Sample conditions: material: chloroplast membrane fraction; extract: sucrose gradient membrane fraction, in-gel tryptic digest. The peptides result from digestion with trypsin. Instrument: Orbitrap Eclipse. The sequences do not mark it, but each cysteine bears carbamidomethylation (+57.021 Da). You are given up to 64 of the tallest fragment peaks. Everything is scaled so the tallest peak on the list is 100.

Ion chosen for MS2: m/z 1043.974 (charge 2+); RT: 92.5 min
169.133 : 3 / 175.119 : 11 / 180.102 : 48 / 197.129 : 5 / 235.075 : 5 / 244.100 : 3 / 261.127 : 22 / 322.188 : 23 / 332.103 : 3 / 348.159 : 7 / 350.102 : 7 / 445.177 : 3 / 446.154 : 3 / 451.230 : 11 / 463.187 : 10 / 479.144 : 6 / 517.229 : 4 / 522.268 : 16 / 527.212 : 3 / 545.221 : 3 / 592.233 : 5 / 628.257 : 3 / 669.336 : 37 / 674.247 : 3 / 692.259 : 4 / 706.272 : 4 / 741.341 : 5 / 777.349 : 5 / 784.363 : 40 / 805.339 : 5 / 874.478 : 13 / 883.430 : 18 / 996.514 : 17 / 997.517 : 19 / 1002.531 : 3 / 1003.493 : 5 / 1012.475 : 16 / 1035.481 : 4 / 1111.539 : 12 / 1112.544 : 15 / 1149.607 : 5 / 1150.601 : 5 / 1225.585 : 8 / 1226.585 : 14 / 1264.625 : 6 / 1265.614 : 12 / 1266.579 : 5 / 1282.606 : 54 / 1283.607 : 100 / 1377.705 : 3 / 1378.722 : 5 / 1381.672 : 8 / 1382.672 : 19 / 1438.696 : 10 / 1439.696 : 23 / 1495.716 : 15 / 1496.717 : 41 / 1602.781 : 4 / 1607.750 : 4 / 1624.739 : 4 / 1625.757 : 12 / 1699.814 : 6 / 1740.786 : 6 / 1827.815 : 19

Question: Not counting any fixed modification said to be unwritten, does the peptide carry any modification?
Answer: Yes, it is modified: oxidation on M2.

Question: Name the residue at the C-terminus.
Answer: Arginine, symbol R.

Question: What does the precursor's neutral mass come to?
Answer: 2085.933 Da, found by subtracting 1.00728 from the m/z and multiplying the difference by 2.

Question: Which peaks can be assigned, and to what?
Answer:
- 175.119: y1
- 322.188: y2
- 451.230: y3
- 522.268: y4
- 669.336: y5
- 784.363: y6
- 883.430: y7
- 996.514: y8
- 1111.539: y9
- 1225.585: y10
- 1282.606: y11
- 1381.672: y12
- 1438.696: y13
- 1495.716: y14
- 261.127: b2
- 348.159: b3
- 463.187: b4
- 592.233: b5
- 706.272: b7
- 805.339: b8
- 197.129: b2-CH4SO
- 445.177: b4-H2O
- 741.341: b8-CH4SO
- 777.349: a8
- 235.075: int(M[Oxidation]S)
- 350.102: int(M[Oxidation]SD)
- 479.144: int(M[Oxidation]SDE)
- 997.517: y8 isotope
- 1112.544: y9 isotope

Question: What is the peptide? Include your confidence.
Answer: IM[Oxidation]SDEGGVGNDLVDFAEFR
Match probability: 0.99

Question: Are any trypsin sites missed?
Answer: Missed sites: 0.

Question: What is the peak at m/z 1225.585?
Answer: m/z 1225.585: y10, the last 10 residues (NDLVDFAEFR), charge 1+.

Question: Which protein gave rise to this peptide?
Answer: Proteasome subunit alpha type-3 (KIW84_011480, A0A9D5BF16, Pisum sativum), residues 102 to 120.